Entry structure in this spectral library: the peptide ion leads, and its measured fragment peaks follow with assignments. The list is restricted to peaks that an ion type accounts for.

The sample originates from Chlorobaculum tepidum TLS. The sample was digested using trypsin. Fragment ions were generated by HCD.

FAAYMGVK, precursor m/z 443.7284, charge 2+
189.069	6	int. MG
191.118	100	a2+
207.113	15	int. AY-CO
219.113	34	b2+
235.108	17	int. AY
246.181	10	y2+
288.137	5	int. MGV
290.150	10	b3+
303.203	46	y3+
306.145	18	int. AAY
352.133	12	int. YMG
366.149	8	int. AYM
423.169	23	int. AYMG
434.244	42	y4+
597.308	30	y5+
668.344	72	y6+
739.381	50	y7+
Probability correct: 99%

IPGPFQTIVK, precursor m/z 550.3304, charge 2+
187.144	25	int. TI-CO
215.139	14	int. TI
246.181	14	y2+
416.750	29	y7++
493.787	100	y9++
588.372	12	y5+
723.385	14	b7-H2O+
735.438	12	y6+
832.494	26	y7+
889.514	52	y8+
986.565	16	y9+
Probability correct: 99%

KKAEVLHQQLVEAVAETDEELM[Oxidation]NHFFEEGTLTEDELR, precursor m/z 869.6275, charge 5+
187.144	12	int. TL-CO
201.087	26	int. AE
215.139	14	int. TL
217.081	14	int. TD
229.118	9	int. EV
245.077	23	int. DE
259.092	13	int. EE
288.203	35	y2+
300.155	12	int. AEV
417.245	32	y3+
475.166	9	int. ETDE
531.807	32	b9++
532.272	28	y4+
588.349	36	b10++
637.882	35	b11++
661.315	38	y5+
669.429	11	b6+
702.404	51	b12++
729.414	18	b13-NH3++
737.922	86	b13++
762.362	100	y6+
787.458	37	b14++
806.486	13	b7+
822.975	27	b15++
875.446	30	y7+
1015.508	21	y9-H2O+
1033.515	31	y9+
1175.690	17	b10+
1438.672	16	y12+
1474.845	9	b13+
1567.726	15	y13-H2O+
1585.750	12	y13+
Probability correct: 99%